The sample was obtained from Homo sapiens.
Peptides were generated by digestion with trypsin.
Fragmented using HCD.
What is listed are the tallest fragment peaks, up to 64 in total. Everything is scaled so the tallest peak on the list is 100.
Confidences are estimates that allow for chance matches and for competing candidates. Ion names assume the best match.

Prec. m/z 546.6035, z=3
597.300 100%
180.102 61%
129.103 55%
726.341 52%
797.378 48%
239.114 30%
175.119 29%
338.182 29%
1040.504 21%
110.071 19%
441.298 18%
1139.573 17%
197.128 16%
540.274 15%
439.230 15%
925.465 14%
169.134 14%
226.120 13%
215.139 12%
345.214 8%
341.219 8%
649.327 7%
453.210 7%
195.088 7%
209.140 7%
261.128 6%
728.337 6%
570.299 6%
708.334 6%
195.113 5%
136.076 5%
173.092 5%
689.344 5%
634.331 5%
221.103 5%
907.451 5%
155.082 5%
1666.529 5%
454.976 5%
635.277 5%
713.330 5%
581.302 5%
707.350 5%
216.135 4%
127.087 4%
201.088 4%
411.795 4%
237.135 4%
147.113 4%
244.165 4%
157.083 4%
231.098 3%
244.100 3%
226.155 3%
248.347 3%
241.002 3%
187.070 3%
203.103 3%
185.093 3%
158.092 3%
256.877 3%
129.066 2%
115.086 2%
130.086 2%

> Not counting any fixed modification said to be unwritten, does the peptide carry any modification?
Yes. On the peptide: oxidation on M2.

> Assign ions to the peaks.
175.119 → y1
338.182 → y2
439.230 → y3
540.274 → y4
597.300 → y5
726.341 → y6
797.378 → y7
925.465 → y8
1040.504 → y9
1139.573 → y10
689.344 → y12²⁺
261.128 → b2
713.330 → b6
158.092 → y1-NH3
708.334 → y6-H2O
197.128 → b2-CH4SO
649.327 → b6-CH4SO
173.092 → internal AE-CO
185.093 → internal TT-H2O
187.070 → internal EG
201.088 → internal AE
203.103 → internal TT
209.140 → internal HV-CO
221.103 → internal TH-H2O
237.135 → internal HV
239.114 → internal TH
453.210 → internal THVD
110.071 → imm H
136.076 → imm Y

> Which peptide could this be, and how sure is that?
  LM[Oxidation]THVDKAEGTTYR - confident

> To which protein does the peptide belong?
AP-3 complex subunit delta-1 (AP3D1, O14617), residues 380 to 393.

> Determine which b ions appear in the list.
b2 and b6.

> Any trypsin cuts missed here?
Yes: after K7 (1 in all).